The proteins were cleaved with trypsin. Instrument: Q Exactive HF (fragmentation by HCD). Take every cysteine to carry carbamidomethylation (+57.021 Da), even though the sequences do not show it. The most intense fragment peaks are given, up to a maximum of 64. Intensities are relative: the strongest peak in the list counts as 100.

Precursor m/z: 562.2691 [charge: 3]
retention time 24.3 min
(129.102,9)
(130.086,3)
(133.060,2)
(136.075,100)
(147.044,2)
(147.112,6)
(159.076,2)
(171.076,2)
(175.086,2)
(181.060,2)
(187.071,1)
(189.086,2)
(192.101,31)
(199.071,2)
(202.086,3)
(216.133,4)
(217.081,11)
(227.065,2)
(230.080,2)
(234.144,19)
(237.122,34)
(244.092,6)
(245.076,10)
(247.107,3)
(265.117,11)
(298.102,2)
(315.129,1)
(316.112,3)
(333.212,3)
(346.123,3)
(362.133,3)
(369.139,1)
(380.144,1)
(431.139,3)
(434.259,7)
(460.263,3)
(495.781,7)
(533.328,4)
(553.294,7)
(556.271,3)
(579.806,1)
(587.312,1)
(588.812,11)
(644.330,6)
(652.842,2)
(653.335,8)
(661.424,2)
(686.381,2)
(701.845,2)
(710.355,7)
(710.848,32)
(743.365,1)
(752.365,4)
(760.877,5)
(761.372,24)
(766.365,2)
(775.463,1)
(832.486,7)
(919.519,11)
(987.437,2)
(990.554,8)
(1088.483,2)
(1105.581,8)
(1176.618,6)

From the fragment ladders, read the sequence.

Precursor neutral mass is 1683.785 Da (m/z 562.2691, charge state 3+).

We read the y series from the C-terminus, starting from water plus a proton (19.018):
y1 147.112: +128.094 = K
y2 234.144: +87.032 = S
y3 333.212: +99.068 = V
y4 434.259: +101.047 = T
y5 533.328: +99.069 = V
y6 661.424: +128.096 = K
y7 775.463: +114.039 = N
y8 832.486: +57.023 = G
y9 919.519: +87.033 = S
y10 990.554: +71.035 = A
y11 1105.581: +115.027 = D
y12 1176.618: +71.037 = A
Spacing between the final y ion and MH+: 508.17 = a gap of unknown composition

Beginning at a proton (1.007), read the b ions from the N-terminus:
b2 265.117: +264.110 = maybe T + Y; order not shown
b3 380.144: +115.027 = D

Between the cleavages of b 380.144 and y 1176.618, by the precursor mass: 129.04 = perhaps E

Sequence with mass gaps: (264.110 Da)D(129.04 Da)ADASGNKVTVSK.

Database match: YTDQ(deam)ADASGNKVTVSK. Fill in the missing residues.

- YT: calculated 264.111, observed 264.110
- Q(deam): calculated 129.043, observed 129.04
Its calculated mass is 1683.795 Da, and the precursor gives 1683.785.

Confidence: almost certain, 98%
Ion assignments: 147.11 -> y(1), 234.14 -> y(2), 333.21 -> y(3), 434.26 -> y(4), 533.33 -> y(5), 661.42 -> y(6), 775.46 -> y(7), 832.49 -> y(8), 919.52 -> y(9), 460.26 -> y(9) 2+, 990.55 -> y(10), 495.78 -> y(10) 2+, 1105.58 -> y(11), 553.29 -> y(11) 2+, 1176.62 -> y(12), 588.81 -> y(12) 2+, 653.34 -> y(13) 2+, 710.85 -> y(14) 2+, 761.37 -> y(15) 2+, 265.12 -> b(2), 380.14 -> b(3), 129.10 -> y(1)-H2O, 130.09 -> y(1)-NH3, 216.13 -> y(2)-H2O, 579.81 -> y(12)-H2O 2+, 644.33 -> y(13)-H2O 2+, 701.85 -> y(14)-H2O 2+, 752.37 -> y(15)-H2O 2+, 247.11 -> b(2)-H2O, 362.13 -> b(3)-H2O, 237.12 -> a(2), 556.27 -> prec-H2O 3+, 159.08 -> int(AS), 187.07 -> int(AD), 189.09 -> int(TD-CO), 199.07 -> int(TD-H2O), 217.08 -> int(TD), 245.08 -> int(DQ(deam)), 316.11 -> int(DQ(deam)A), 346.12 -> int(TDQ(deam)), 431.14 -> int(DQ(deam)AD), 136.08 -> imm. Y